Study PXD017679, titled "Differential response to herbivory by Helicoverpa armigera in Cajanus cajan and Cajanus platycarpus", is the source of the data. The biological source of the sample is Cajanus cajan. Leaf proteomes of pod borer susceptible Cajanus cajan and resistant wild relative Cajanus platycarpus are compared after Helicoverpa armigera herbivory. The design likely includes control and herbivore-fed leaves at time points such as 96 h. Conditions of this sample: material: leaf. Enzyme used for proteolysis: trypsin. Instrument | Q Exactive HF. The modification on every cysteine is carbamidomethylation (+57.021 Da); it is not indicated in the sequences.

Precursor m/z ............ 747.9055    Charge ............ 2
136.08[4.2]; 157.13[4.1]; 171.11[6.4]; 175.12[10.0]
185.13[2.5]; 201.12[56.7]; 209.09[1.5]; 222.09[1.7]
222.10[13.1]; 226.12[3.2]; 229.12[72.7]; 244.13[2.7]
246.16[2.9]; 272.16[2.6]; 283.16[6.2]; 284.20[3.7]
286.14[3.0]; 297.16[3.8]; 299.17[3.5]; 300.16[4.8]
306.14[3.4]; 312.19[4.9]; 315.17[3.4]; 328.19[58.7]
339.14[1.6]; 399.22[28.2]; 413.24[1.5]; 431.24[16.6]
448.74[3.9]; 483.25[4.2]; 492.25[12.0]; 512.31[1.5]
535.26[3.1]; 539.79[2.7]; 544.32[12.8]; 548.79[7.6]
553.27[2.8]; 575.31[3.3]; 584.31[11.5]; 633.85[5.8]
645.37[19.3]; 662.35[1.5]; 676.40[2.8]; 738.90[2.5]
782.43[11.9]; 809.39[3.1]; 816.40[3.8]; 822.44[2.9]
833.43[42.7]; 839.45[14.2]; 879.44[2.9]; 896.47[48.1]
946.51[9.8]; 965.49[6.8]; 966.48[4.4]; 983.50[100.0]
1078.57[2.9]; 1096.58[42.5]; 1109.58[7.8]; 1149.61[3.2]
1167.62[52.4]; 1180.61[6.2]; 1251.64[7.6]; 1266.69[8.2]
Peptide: DLVALSGGHTIGQAR [99%]
Mods: none
Elemental formula: C63H107N21O21
Intensity explained: 81%
Cleavages seen: 12 of 14
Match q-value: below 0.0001
Protein match: peroxidase (KK1_008660, A0A151TR07)
Precursor neutral mass: 1493.796 Da
Peak assignments:
m/z 157.13: internal-AL-CO
m/z 171.11: internal-VA
m/z 175.12: y1
m/z 185.13: internal-AL
m/z 201.12: a2
m/z 229.12: b2
m/z 246.16: y2
m/z 272.16: internal-ALS
m/z 284.20: internal-LVA
m/z 299.17: internal-IGQ
m/z 328.19: b3
m/z 339.14: internal-SGGH
m/z 399.22: b4
m/z 431.24: y4
m/z 448.74: y9++
m/z 483.25: y10-H2O++
m/z 492.25: y10++
m/z 512.31: b5
m/z 539.79: y11-H2O++
m/z 544.32: y5
m/z 548.79: y11++
m/z 575.31: y12-H2O++
m/z 584.31: y12++
m/z 633.85: y13++
m/z 645.37: y6
m/z 738.90: precursor-H2O++
m/z 782.43: y7
m/z 839.45: y8
m/z 879.44: y9-NH3
m/z 896.47: y9
m/z 965.49: y10-H2O
m/z 966.48: y10-NH3
m/z 983.50: y10
m/z 1078.57: y11-H2O
m/z 1096.58: y11
m/z 1149.61: y12-H2O
m/z 1167.62: y12
m/z 1266.69: y13
Likely also present: DKAAYIPGINYNR/2 at m/z 747.89, with b2 244.13, b3 315.17, b6 662.35, y7 833.43, y8 946.51, y9 1109.58, y10 1180.61, y11 1251.64